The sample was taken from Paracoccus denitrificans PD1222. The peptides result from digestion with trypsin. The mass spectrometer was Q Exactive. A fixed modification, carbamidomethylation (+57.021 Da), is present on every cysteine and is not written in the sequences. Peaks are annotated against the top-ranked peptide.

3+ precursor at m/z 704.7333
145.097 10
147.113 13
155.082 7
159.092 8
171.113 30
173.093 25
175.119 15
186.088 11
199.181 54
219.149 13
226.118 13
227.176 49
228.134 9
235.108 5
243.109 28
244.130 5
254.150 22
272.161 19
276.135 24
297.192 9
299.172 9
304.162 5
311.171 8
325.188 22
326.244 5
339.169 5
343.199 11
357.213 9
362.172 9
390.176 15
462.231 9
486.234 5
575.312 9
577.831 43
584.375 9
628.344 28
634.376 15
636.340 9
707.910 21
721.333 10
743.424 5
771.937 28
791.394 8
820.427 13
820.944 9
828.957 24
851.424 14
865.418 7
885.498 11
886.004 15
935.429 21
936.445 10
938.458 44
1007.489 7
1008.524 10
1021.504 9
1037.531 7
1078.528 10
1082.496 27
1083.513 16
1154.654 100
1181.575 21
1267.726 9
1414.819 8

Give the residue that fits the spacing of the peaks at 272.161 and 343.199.
The separation is 71.038, consistent with alanine (A) at residue mass 71.037.

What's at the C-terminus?
It is lysine (K).

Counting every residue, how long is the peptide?
Residues: 21.

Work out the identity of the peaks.
y1 +K: 147.113
y11: 1154.654
y11^2+: 577.831
y12 +L: 1267.726
y12^2+: 634.376
y13 +F: 1414.819
y13^2+: 707.910
y14^2+ +A: 743.424
y15^2+ +G: 771.937
y16^2+ +N: 828.957
y17^2+ +L: 885.498
b2 +VA: 171.113
b3 +T: 272.161
b4 +A: 343.199
b3-H2O: 254.150
b4-H2O: 325.188
int. ATA-H2O: 226.118
int. NGA: 243.109
int. ATA: 244.130
int. GAF: 276.135
int. ALN: 299.172
int. PAAA: 311.171
int. ATAL: 357.213
int. NGAF: 390.176
y17^2+ 13C: 886.004

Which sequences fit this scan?
VATALNGAFLPAAARPETTLK
Assignment confidence: 99%

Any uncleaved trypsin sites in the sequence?
No site was missed.

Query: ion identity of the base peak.
For m/z 1154.654, the assignment is y11: the last 11 residues (PAAARPETTLK), charge 1+.

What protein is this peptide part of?
Thiamine biosynthesis protein ThiS (Pden_0040, A1AY13), residues 31 to 51.

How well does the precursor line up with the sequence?
The error is +2.0 ppm relative to the theoretical m/z of 704.7319.